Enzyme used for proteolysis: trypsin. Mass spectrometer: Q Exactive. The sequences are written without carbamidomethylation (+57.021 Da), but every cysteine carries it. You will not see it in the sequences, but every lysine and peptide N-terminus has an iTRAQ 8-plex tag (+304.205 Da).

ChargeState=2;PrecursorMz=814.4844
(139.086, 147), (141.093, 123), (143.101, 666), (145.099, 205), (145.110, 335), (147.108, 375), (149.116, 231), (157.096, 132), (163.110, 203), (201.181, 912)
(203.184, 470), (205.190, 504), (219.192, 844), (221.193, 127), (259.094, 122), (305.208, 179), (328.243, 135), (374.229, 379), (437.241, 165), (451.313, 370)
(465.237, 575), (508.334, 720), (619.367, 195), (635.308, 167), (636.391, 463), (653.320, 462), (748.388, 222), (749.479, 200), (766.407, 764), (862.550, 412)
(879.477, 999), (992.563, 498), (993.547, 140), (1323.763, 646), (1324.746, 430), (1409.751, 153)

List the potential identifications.
CSTILLQGK - confident

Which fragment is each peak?
451.313 y1, 508.334 y2, 636.391 y3, 749.479 y4, 862.550 y5, 465.237 b1, 653.320 b3, 766.407 b4, 879.477 b5, 992.563 b6, 619.367 y3-NH3, 635.308 b3-H2O, 748.388 b4-H2O, 437.241 a1, 305.208 whole tag

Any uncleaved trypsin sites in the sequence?
None present.